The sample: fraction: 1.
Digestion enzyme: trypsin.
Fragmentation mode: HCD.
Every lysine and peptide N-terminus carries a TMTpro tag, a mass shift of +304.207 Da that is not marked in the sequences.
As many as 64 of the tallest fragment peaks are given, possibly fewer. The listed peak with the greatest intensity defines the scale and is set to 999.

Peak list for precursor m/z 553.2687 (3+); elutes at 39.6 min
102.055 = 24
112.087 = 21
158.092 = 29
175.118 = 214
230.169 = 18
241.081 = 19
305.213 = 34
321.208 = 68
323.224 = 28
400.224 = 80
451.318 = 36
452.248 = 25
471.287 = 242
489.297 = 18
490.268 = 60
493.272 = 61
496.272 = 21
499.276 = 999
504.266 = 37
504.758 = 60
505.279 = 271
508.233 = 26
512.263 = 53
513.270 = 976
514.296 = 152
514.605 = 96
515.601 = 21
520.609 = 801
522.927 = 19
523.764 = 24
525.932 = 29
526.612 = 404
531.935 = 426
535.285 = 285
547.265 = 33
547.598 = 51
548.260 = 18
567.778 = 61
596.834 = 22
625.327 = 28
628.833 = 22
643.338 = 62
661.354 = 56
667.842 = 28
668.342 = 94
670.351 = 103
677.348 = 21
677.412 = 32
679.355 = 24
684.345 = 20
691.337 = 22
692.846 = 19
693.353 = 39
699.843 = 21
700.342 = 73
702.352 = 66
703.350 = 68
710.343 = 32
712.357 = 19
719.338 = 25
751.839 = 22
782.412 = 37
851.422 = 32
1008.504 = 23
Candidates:
* M[Oxidation]T[Phospho]PEREPLER (almost certain)
Modified residues: oxidation on M1 and phosphorylation on T2
Mass error: -1.5 ppm
Bond coverage: 6 of 9
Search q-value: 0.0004
Measured neutral mass: 1656.784 Da
Peak identities: y(1)+ 175.118, y(4)+ 514.296, y(5)+ 643.338, y(6)++ 400.224, y(8)++ 513.270, b(1)+ 452.248, b(5)++ 508.233, y(1)-NH3+ 158.092, y(5)-H2O+ 625.327, y(6)-NH3+ 782.412, y(8)-NH3+ 1008.504, y(8)-H2O++ 504.266, y(8)-NH3++ 504.758, b(2)-H3PO4+ 535.285, b(6)-H3PO4++ 523.764, b(8)-H3PO4++ 628.833, b(9)-H3PO4++ 693.353, prec-H3PO4+++ 520.609, prec-CH4SO+++ 531.935, prec-H2O+++ 547.265, imm E 102.055, imm R-NH3 112.087, whole tag 305.213, prec-H2O+++ isotope 547.598